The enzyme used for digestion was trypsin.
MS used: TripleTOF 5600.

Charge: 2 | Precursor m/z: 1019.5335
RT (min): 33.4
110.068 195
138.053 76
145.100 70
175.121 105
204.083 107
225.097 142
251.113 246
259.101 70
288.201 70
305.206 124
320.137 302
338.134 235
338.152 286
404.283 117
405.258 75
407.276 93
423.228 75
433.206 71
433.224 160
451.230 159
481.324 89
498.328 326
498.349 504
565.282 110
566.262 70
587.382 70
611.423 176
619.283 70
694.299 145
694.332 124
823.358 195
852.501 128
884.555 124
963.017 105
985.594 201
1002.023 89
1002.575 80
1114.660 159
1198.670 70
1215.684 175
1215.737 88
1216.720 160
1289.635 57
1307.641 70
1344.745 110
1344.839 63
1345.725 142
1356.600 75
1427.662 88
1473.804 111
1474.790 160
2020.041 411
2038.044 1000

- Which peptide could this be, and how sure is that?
  [+42.0106]-AHSINEETETTTAIPLLR, 0.99

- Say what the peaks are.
  Imm-H 110.068, y1 175.121, internal HS 225.097, b2 251.113, y2 288.201, b3-18 320.137, b3 338.152, b4-18 433.224, b4 451.230, y4-17 481.324, y4 498.349, b5 565.282, y5 611.423, b11-18^2 619.283, b6 694.332, b7 823.358, y8 884.555, y17^2 963.017, y9 985.594, y10 1114.660, y11-17 1198.670, y11 1215.684, y12 1344.745, b12 1356.600, b13 1427.662, y13 1473.804

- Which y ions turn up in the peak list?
  y1, y2, y4, y5, y8, y9, y10, y11, y12, y13 and y17.